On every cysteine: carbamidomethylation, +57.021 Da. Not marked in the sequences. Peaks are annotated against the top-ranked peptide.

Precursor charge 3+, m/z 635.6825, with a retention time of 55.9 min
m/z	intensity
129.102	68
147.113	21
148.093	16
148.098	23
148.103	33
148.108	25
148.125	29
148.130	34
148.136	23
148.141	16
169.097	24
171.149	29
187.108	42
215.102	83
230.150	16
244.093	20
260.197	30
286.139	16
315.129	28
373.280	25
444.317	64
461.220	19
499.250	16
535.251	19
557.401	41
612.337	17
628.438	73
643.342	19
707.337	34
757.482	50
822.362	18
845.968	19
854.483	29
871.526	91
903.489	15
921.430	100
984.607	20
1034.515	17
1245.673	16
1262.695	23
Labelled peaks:
| m/z | ion |
|---|---|
| 147.11 | y1 +K |
| 260.20 | y2 +L |
| 373.28 | y3 +L |
| 444.32 | y4 +A |
| 557.40 | y5 +I |
| 628.44 | y6 +A |
| 757.48 | y7 +E |
| 871.53 | y8 +N |
| 984.61 | y9 +I |
| 1262.70 | y11 +YD |
| 845.97 | y15²⁺ |
| 903.49 | y16²⁺ +D |
| 215.10 | b2 +VD |
| 286.14 | b3 +A |
| 643.34 | b6 +TKQ |
| 921.43 | b8 +YD |
| 461.22 | b8²⁺ |
| 1034.52 | b9 +I |
| 129.10 | y1-H2O |
| 1245.67 | y11-NH3 |
| 187.11 | a2 |
| 230.15 | int TK |
| 244.09 | int NE |
| 315.13 | int NEA |
| 535.25 | int KQYD |
Peptide call: VDATKQYDINEAIALLK
Chance of being right: 99%
Modified residues: none
Formula: C85H141N21O28
Calculated monoisotopic mass: 1904.0255 Da
Mass error: +0.1 ppm
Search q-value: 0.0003
Order not fixed by the main ion series: T4-Q6, Y7-D8

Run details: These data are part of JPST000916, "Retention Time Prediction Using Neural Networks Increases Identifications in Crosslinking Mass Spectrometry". The sample derives from Escherichia coli. Recorded for this sample: material: Fanconi anaemia monoubiquitin ligase complex; extract: SCX fractionation; fraction: SCX 25 to 28. The sample was digested using trypsin. Instrument = Q Exactive.